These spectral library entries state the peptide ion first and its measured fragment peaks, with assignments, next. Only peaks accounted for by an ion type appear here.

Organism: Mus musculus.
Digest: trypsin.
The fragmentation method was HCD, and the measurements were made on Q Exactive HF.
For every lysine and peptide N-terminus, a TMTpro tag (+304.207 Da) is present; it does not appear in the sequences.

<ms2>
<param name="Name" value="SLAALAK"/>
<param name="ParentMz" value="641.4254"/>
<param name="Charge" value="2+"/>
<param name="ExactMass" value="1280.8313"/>
<mass_to_charge>305.21 364.25 392.25 451.32 477.34 487.32 505.33 522.36 548.37 576.37 619.41 635.44 647.41 706.48 732.50 760.49 777.52 831.53 890.60</mass_to_charge>
<intensity>24 8 45 50 10 5 37 46 8 67 7 29 100 29 9 50 20 30 8</intensity>
<label>"tag ion" "a1" "b1" "y1" "a2" "b2-H2O" "b2" "y2" "a3" "b3" "a4" "y3" "b4" "y4" "a5" "b5" "y5" "b6" "y6"</label>
</ms2>
Estimated confidence: 99%

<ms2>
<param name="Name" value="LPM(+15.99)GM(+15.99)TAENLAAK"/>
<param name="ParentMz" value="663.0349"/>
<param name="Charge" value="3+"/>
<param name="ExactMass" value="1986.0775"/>
<mass_to_charge>102.06 173.09 244.09 302.12 305.21 390.30 418.30 451.32 522.36 593.40 598.39 655.41 706.48 719.41 802.45 820.52 866.45</mass_to_charge>
<intensity>7 7 6 6 34 15 100 72 69 67 7 7 10 27 7 7 10</intensity>
<label>"imm(E)" "internal-TA" "internal-EN" "internal-PM(+15.99)G" "tag ion" "a1" "b1" "y1" "y2" "y3" "b3-CH4SO" "b4-CH4SO" "y4" "b4" "b5-CH4SO" "y5" "b5"</label>
</ms2>
Estimated confidence: 99%

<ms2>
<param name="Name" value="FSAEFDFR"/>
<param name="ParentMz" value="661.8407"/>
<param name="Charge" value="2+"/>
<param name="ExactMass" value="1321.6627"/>
<mass_to_charge>112.09 120.08 158.09 175.12 235.11 263.10 288.12 305.16 305.21 322.19 424.29 452.28 539.32 584.28 610.35 711.40 739.40 871.40 1001.49</mass_to_charge>
<intensity>2 16 6 21 2 2 2 9 5 100 3 6 4 6 5 2 10 3 10</intensity>
<label>"imm(R-NH3)" "imm(F)" "y1-NH3" "y1" "internal-FD-CO" "internal-FD" "internal-SAE" "y2-NH3" "tag ion" "y2" "a1" "b1" "b2" "y4" "b3" "a4" "b4" "y7" "b6"</label>
</ms2>
Estimated confidence: 99%

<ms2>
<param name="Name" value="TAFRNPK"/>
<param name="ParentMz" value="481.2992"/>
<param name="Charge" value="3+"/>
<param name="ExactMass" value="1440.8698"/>
<mass_to_charge>112.09 120.08 305.21 390.74 406.26 451.32 477.30 548.37 624.37</mass_to_charge>
<intensity>29 72 64 51 31 100 63 95 27</intensity>
<label>"imm(R-NH3)" "imm(F)" "tag ion" "b4^2+" "b1" "y1" "b2" "y2" "b3"</label>
</ms2>
Estimated confidence: 99%

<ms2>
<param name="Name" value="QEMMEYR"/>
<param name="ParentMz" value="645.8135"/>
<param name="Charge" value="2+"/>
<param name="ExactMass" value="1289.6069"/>
<mass_to_charge>102.06 104.05 112.09 136.08 158.09 175.12 261.09 305.21 321.16 338.18 392.13 433.27 467.23 534.32 562.32 598.27 665.36 693.36 729.31 796.41 824.40 858.35 925.45 953.44</mass_to_charge>
<intensity>4 12 6 22 18 48 14 4 20 100 7 12 6 4 28 5 5 32 28 6 22 8 6 18</intensity>
<label>"imm(E)" "imm(M)" "imm(R-NH3)" "imm(Y)" "y1-NH3" "y1" "internal-EM" "tag ion" "y2-NH3" "y2" "internal-EMM" "b1" "y3" "a2" "b2" "y4" "a3" "b3" "y5" "a4" "b4" "y6" "a5" "b5"</label>
</ms2>
Estimated confidence: 99%